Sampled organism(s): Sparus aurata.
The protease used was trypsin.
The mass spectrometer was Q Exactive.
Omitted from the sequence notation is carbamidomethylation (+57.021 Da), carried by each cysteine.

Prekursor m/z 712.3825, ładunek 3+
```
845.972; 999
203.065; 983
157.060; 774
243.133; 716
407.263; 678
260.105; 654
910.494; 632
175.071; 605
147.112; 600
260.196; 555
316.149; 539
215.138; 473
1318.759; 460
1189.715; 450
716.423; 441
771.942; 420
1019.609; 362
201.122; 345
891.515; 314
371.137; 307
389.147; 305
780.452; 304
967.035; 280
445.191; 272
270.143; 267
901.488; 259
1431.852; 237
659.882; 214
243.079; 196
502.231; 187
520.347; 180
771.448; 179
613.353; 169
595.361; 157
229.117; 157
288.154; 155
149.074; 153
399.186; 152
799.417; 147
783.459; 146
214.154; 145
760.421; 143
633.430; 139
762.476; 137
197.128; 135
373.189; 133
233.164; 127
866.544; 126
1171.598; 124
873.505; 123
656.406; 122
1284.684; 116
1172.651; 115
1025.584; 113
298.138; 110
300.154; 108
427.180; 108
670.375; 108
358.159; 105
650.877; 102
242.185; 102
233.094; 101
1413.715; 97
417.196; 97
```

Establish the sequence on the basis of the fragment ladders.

The precursor ion (m/z 712.3825, charge 3+) has a neutral mass of 2134.126 Da.

y ions read from the C-terminal end; the starting point is water plus a proton (19.018):
y1 147.112: +128.094 = K
y2 260.196: +113.084 = L/I
y3 407.263: +147.067 = F
y4 520.347: +113.084 = L/I
y5 633.430: +113.083 = L/I
y6 762.476: +129.046 = E
y7 891.515: +129.039 = E
y8 1019.609: +128.094 = K
y10 1189.715: +170.106 = possibly A + V, or G + L/I (order not shown)
y11 1318.759: +129.044 = E
y12 1431.852: +113.093 = L/I
Step from the final y ion to the whole peptide (MH+): 703.28 = residues not identified by this step

b series, read from the N-terminus, starting from a proton (1.007):
b2 203.065: +202.058 = possibly A + M, or D + S (order not shown)
b3 316.149: +113.084 = L/I
b4 445.191: +129.042 = E

Joining the ladders at b 445.191 and y 1431.852: 259.10 = possibly C(+57.02) + V, or M + Q (order not shown)

Together the steps give <202.058>LE<259.10>LE<170.106>KEELLFLK, with each open stretch written as its mass. L stands for leucine or isoleucine, which have the same mass.

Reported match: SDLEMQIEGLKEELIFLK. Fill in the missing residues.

The gap of 202.058 is SD, calculated 202.059.
The gap of 259.10 is MQ, calculated 259.099.
The gap of 170.106 is GL, calculated 170.106.
The whole peptide comes to 2134.123 Da, against 2134.126 measured.

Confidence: confident
Peak annotations: [(147.112, "y1"), (175.071, "a2"), (201.122, "int(DL-CO)"), (203.065, "b2"), (215.138, "int(LE-CO)"), (229.117, "int(DL)"), (242.185, "y2-H2O"), (243.133, "int(LE)"), (260.105, "int(MQ)"), (260.196, "y2"), (288.154, "a3"), (298.138, "b3-H2O"), (300.154, "int(IEG)"), (316.149, "b3"), (358.159, "int(DLE)"), (371.137, "int(EMQ-H2O)"), (373.189, "int(MQI)"), (389.147, "int(EMQ)"), (407.263, "y3"), (417.196, "a4"), (427.180, "b4-H2O"), (445.191, "b4"), (502.231, "int(LEMQ)"), (520.347, "y4"), (595.361, "y10++"), (633.430, "y5"), (650.877, "y11-H2O++"), (659.882, "y11++"), (716.423, "y12++"), (762.476, "y6"), (771.448, "y13-H2O++"), (771.942, "y13-NH3++"), (780.452, "y13++"), (845.972, "y14++"), (873.505, "y7-H2O"), (891.515, "y7"), (901.488, "y15-H2O++"), (910.494, "y15++"), (967.035, "y16++"), (1019.609, "y8"), (1189.715, "y10"), (1318.759, "y11"), (1431.852, "y12")]